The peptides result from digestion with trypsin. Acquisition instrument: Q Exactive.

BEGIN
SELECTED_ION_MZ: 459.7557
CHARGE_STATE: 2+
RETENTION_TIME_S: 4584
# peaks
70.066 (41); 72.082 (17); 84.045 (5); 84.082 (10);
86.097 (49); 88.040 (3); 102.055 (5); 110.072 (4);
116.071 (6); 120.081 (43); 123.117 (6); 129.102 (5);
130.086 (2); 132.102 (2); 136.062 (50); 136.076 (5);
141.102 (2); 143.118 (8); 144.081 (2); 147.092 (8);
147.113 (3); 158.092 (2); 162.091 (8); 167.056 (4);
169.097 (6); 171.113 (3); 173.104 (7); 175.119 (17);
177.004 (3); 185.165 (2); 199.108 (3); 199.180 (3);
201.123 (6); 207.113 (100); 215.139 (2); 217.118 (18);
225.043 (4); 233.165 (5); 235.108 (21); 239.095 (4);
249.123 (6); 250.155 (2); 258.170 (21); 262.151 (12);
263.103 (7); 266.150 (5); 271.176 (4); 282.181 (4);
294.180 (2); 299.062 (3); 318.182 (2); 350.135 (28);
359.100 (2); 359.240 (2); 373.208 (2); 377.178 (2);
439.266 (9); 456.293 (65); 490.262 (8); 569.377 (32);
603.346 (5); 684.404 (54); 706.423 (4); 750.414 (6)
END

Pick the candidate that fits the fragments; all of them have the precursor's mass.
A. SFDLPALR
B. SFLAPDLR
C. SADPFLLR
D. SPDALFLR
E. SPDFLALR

A.

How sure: 98%
Peak identities:
70.066  P immonium
86.097  L/I immonium
88.040  D immonium
120.081  F immonium
141.102  internal PA-CO
158.092  y1-NH3
169.097  internal PA
175.119  y1
207.113  a2
235.108  b2
263.103  internal FD
271.176  y2-NH3
282.181  internal LPA
350.135  b3
359.240  y3
439.266  y4-NH3
456.293  y4
569.377  y5
684.404  y6